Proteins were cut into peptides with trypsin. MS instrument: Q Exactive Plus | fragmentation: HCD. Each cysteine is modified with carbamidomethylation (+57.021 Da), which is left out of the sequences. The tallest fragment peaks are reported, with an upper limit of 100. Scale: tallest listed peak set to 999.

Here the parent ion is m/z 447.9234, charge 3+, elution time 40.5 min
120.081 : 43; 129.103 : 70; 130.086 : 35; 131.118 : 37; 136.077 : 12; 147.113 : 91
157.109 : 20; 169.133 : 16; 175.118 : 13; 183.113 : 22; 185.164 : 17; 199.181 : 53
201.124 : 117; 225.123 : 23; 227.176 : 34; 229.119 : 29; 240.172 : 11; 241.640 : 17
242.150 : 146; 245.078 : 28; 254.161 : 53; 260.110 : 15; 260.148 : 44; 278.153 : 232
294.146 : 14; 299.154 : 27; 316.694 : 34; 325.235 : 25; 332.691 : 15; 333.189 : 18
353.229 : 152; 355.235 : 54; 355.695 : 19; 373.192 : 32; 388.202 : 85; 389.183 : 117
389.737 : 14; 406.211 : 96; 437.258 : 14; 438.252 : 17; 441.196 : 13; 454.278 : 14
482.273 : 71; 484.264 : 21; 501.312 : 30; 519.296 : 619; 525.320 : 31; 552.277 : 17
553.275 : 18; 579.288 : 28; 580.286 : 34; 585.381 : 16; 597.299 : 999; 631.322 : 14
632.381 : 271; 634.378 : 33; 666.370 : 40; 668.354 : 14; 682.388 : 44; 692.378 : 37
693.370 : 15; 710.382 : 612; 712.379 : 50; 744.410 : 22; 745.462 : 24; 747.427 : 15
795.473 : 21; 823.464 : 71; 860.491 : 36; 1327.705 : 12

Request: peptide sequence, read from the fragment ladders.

The neutral mass of the precursor (m/z 447.9234, 3+) is 1340.748 Da.

y series (read from the C-terminus; start 19.018, water plus a proton):
y1 147.113: +128.095 = K
y2 278.153: +131.040 = M
y3 406.211: +128.058 = Q
y4 519.296: +113.085 = L/I
y5 632.381: +113.085 = L/I
y6 745.462: +113.081 = L/I
y7 860.491: +115.029 = D
Intact peptide (MH+) less the final y ion: 481.26 = a stretch of undetermined residues

b ladder from the N-terminus, baseline proton = 1.007:
b2 254.161: +253.154 = a gap consistent with P + R
b3 353.229: +99.068 = V
b4 482.273: +129.044 = E
b5 597.299: +115.026 = D
b6 710.382: +113.083 = L/I
b7 823.464: +113.082 = L/I

Sequence with mass gaps: {253.154}VEDLLLQMK. Any L could be I.

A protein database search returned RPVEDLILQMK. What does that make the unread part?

253.154: RP, 253.154 by calculation
Total: 1340.749 Da calculated, 1340.748 Da from the precursor.

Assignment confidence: high
Labelled peaks:
- 129.103: y1-H2O
- 130.086: y1-NH3
- 147.113: y1
- 199.181: int LI-CO
- 201.124: int VE-CO
- 227.176: int LI
- 229.119: int VE
- 241.640: b4 2+
- 242.150: int LQ
- 245.078: int ED
- 254.161: b2
- 278.153: y2
- 299.154: b5 2+
- 316.694: y5 2+
- 325.235: a3
- 353.229: b3
- 355.235: int ILQ
- 355.695: b6 2+
- 373.192: int LQM
- 388.202: y3-H2O
- 389.183: y3-NH3
- 406.211: y3
- 441.196: int PVED
- 454.278: a4
- 482.273: b4
- 519.296: y4
- 579.288: b5-H2O
- 597.299: b5
- 632.381: y5
- 682.388: a6
- 692.378: b6-H2O
- 710.382: b6
- 745.462: y6
- 795.473: a7
- 823.464: b7
- 860.491: y7